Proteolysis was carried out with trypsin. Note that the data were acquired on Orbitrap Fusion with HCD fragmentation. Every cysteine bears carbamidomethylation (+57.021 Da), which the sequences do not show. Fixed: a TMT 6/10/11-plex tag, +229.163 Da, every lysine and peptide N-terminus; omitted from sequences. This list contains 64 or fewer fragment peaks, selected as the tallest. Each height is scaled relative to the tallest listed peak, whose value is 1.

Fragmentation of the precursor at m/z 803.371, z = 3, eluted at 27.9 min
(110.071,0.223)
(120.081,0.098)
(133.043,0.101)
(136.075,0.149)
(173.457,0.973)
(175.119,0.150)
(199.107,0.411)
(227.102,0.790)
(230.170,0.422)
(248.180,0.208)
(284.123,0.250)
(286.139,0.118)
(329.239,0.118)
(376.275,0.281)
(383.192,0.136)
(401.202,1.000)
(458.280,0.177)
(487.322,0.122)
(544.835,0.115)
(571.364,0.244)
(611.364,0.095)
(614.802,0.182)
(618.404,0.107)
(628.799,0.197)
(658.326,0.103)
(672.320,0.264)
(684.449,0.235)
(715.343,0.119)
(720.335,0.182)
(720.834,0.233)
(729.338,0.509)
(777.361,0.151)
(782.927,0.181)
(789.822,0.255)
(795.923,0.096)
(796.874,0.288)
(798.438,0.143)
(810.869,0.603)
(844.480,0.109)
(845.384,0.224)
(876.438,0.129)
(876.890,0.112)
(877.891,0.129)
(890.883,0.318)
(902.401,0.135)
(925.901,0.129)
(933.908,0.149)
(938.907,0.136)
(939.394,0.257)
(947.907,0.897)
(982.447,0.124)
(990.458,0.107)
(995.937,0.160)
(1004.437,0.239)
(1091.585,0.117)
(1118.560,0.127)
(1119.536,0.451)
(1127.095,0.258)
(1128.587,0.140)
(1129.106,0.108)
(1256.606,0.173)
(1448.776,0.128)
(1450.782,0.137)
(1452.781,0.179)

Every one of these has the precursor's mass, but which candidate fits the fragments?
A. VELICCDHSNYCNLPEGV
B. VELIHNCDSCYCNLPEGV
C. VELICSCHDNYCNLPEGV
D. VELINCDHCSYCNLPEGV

Option A. Matches (b and y ions) = 15 for A, 10 for B, 13 for C and 10 for D.

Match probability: 0.99
Interpreted peaks:
Imm-H: 110.07
Imm-C(cam): 133.04
Imm-Y: 136.08
int(PE-28): 199.11
int(PE): 227.10
cleaved tag: 230.17
int(PEG): 284.12
y3-18: 286.14
b1: 329.24
y4-18: 383.19
y4: 401.20
b2: 458.28
b3: 571.36
b8(2+): 628.80
b9(2+): 672.32
b4: 684.45
b10-18(2+): 720.34
b10-18(2+)+i: 720.83
b10(2+): 729.34
b11(2+): 810.87
b5: 844.48
b12(2+): 890.88
b13-18(2+): 938.91
b13-17(2+): 939.39
b13(2+): 947.91
b14-17(2+): 995.94
b14(2+): 1004.44
b7: 1119.54
b8: 1256.61
Apparently also in the isolation window: EMTADVIELK (2+, m/z 803.96): y1 376.28, y3 618.40, b5 777.36, b6 876.44, b8 1118.56